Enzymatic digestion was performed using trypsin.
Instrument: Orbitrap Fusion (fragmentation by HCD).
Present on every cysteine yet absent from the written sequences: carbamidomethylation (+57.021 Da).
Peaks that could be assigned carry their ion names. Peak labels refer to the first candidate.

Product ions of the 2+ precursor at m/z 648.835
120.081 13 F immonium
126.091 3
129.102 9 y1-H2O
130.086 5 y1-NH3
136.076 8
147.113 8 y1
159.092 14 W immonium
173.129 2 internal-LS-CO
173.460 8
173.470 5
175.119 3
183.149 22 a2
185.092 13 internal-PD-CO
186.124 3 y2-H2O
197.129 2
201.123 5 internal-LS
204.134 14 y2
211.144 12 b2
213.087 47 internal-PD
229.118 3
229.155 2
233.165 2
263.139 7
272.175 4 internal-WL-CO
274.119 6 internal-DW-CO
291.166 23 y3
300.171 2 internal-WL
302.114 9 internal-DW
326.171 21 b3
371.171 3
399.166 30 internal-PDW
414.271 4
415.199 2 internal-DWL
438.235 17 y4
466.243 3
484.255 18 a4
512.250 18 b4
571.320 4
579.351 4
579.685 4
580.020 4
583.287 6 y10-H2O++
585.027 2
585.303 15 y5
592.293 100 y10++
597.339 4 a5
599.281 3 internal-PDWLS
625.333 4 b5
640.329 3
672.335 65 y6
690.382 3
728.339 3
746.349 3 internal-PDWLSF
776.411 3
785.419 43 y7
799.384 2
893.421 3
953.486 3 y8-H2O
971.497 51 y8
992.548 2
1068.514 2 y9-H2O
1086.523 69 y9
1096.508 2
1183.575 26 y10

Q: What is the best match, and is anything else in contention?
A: LPDWLSFFSGK, near certain